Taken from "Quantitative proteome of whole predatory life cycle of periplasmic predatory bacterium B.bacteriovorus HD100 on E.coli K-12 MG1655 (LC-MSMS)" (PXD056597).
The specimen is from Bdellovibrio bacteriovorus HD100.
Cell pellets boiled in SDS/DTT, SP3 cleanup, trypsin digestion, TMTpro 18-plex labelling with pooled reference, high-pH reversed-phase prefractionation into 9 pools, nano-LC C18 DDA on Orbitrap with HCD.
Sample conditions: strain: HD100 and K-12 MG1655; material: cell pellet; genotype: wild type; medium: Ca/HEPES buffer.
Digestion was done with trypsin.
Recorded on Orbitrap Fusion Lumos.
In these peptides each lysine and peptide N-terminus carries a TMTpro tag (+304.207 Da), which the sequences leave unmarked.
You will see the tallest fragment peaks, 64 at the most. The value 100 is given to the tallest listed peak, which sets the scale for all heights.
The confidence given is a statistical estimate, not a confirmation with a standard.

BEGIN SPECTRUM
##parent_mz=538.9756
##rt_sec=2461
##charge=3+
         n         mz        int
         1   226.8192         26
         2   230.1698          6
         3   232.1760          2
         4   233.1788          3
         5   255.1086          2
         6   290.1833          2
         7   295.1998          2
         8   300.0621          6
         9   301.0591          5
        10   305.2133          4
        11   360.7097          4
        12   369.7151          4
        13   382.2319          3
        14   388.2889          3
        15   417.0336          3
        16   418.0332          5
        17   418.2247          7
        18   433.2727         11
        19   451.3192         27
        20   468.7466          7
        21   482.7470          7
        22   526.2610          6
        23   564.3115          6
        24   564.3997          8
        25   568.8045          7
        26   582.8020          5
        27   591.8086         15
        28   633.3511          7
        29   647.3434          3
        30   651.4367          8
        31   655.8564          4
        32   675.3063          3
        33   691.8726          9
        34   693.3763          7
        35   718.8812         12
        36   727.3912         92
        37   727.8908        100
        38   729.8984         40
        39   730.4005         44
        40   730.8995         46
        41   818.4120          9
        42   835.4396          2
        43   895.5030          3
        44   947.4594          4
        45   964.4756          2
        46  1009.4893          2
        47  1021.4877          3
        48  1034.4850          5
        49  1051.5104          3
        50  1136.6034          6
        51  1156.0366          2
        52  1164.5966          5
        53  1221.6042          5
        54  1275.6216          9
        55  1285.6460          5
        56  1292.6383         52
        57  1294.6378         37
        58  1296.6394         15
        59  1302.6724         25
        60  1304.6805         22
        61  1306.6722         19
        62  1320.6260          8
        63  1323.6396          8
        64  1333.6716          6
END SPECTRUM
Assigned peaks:
451.3192 → y1 +K
564.3997 → y2 +I
651.4367 → y3 +S
895.5030 → y5 +DE
433.2727 → b1 +Q
564.3115 → b2 +M
360.7097 → b3²⁺ +R
835.4396 → b4 +D
418.2247 → b4²⁺
964.4756 → b5 +E
482.7470 → b5²⁺
1051.5104 → b6 +S
526.2610 → b6²⁺
1164.5966 → b7 +I
582.8020 → b7²⁺
382.2319 → y4-NH3²⁺
818.4120 → b4-NH3
947.4594 → b5-NH3
1034.4850 → b6-NH3
1136.6034 → a7
305.2133 → whole tag
Candidates, best first:
1. QMRDESIK	99%
Mods: only the fixed ones
Chemical formula: C56[13C]14H121N15[15N]4O21S
Matched intensity: 17%
Bond coverage: 7 of 7